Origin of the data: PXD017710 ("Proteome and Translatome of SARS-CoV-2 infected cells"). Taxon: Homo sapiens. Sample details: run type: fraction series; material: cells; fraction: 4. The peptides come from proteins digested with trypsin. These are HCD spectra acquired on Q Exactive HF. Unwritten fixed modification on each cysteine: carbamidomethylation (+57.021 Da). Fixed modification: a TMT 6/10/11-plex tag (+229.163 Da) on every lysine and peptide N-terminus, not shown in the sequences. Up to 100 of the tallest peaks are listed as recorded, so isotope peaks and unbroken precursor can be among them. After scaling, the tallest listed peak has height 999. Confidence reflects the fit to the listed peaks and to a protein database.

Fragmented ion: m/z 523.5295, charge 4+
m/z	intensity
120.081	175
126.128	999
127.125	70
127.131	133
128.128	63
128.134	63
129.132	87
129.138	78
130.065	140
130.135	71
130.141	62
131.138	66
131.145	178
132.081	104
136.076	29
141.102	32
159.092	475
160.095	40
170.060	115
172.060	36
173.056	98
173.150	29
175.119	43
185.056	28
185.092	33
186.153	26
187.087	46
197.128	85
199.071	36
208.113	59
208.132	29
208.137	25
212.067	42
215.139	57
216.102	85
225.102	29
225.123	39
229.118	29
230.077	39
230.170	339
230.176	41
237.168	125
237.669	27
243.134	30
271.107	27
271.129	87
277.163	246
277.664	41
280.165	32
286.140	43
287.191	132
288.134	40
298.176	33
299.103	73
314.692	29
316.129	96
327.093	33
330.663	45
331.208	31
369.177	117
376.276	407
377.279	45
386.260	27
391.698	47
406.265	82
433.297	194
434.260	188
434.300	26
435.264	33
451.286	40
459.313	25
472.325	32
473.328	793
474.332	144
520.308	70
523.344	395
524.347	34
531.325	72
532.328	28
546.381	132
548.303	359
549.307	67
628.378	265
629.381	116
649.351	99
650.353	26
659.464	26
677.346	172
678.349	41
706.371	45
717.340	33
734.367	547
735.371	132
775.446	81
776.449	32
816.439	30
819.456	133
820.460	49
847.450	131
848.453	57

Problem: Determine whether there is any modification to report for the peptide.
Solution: No, none to report.

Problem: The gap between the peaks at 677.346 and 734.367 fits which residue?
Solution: Peak-to-peak difference 57.021; matches glycine (G), residue mass 57.021.

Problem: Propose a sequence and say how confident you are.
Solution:
1. GFNEGLWEIDNNPK: firm

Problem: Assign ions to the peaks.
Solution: [(120.08, "imm. F"), (126.13, "reporter ion"), (127.13, "reporter ion"), (127.13, "reporter ion"), (128.13, "reporter ion"), (128.13, "reporter ion"), (129.13, "reporter ion"), (129.14, "reporter ion"), (130.14, "reporter ion"), (130.14, "reporter ion"), (131.14, "reporter ion"), (131.15, "reporter ion"), (159.09, "imm. W"), (160.10, "imm. W isotope"), (215.14, "EI-CO internal"), (225.12, "EI-H2O internal"), (229.12, "ID internal"), (230.08, "DN internal"), (230.17, "whole tag"), (237.17, "y2++"), (237.67, "y2++ isotope"), (243.13, "EI internal"), (287.19, "b1"), (288.13, "WE-CO internal"), (316.13, "WE internal"), (376.28, "y1"), (377.28, "y1 isotope"), (406.27, "a2"), (434.26, "b2"), (435.26, "b2 isotope"), (473.33, "y2"), (474.33, "y2 isotope"), (520.31, "a3"), (548.30, "b3"), (549.31, "b3 isotope"), (649.35, "a4"), (650.35, "a4 isotope"), (677.35, "b4"), (678.35, "b4 isotope"), (706.37, "a5"), (717.34, "b5-NH3"), (734.37, "b5"), (735.37, "b5 isotope"), (816.44, "y5"), (819.46, "a6"), (820.46, "a6 isotope"), (847.45, "b6"), (848.45, "b6 isotope")]